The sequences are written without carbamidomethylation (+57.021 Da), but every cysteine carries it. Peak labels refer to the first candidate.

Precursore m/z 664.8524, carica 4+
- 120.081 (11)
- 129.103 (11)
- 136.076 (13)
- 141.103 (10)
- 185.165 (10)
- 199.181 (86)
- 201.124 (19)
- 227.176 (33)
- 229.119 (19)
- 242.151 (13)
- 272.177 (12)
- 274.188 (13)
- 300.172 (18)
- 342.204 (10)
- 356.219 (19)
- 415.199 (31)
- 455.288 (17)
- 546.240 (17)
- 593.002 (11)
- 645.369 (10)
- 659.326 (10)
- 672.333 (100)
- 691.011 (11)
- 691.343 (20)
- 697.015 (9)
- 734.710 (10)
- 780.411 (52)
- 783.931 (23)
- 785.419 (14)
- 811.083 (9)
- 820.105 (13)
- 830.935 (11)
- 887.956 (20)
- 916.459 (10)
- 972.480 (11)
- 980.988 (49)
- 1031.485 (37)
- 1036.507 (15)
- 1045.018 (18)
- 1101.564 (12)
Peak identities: 780.41 (y13 2+), 830.94 (y14 2+ +T), 887.96 (y15 2+ +N), 980.99 (y17 2+ +GE), 1045.02 (y18 2+ +Q), 697.02 (y18 3+), 1101.56 (y19 2+ +I), 734.71 (y19 3+), 227.18 (b2 +LI), 356.22 (b3 +E), 455.29 (b4 +V), 129.10 (y1-H2O), 972.48 (y17-NH3 2+), 1036.51 (y18-NH3 2+), 199.18 (a2), 201.12 (internal IS), 229.12 (internal EV), 242.15 (internal IQ), 342.20 (internal IEV)
Plausible peptides:
1. LIEVIQGENTPDEMRDKIVEISK | 0.90
PTMs: none
Backbone bonds with an ion: 8 of 22
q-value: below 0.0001

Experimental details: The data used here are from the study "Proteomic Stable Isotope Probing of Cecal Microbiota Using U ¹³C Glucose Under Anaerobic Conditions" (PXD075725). Proteomic stable isotope probing was used to identify active members of mouse cecal microbiota that assimilate carbon from glucose. Cecal microbiota were incubated anaerobically in deoxygenated M9 medium with 100% U-13C glucose, and proteins were analysed by metaproteomics to measure 13C incorporation. Recorded for this sample: organism: mouse cecal microbiota; treatment: 100% U-13C glucose labelling; medium: deoxygenated M9 medium with 0.3 g/L sodium thioglycolate; setting: anaerobic incubation. Digestion protease: trypsin. How were the spectra acquired? On Orbitrap Fusion Lumos, using HCD.